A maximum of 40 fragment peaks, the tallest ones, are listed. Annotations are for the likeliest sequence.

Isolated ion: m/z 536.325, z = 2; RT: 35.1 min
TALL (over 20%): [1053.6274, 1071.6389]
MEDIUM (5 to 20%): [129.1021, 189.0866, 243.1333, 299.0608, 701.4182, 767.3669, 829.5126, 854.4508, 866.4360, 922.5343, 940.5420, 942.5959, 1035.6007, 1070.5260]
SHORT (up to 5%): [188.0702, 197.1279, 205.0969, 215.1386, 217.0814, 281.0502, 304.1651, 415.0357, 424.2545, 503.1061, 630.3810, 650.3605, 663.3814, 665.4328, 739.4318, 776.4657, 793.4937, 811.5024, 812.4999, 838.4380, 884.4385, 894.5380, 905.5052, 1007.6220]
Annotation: 630.3810 [y5]; 701.4182 [y6 +A]; 829.5126 [y7 +K]; 942.5959 [y8 +L]; 243.1333 [b2 +EL]; 811.5024 [b7]; 940.5420 [b8 +E]; 424.2545 [b4-H2O]; 665.4328 [b6-H2O]; 793.4937 [b7-H2O]; 922.5343 [b8-H2O]; 215.1386 [a2]; 1071.6389 [parent]
Suggested sequence: ELKAKLQEL - very high
Chemical formula: C48H86N12O15 | Calculated mass: 1070.6336 Da | Share of listed intensity explained: 36% | Bonds covered: 6 of 8 | Measured neutral mass: 1070.635 Da

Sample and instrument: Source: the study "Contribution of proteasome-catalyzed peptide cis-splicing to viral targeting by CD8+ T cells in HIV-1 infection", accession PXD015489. Species of origin: Homo sapiens. No protease was added before measurement. Recorded on Orbitrap Fusion Lumos.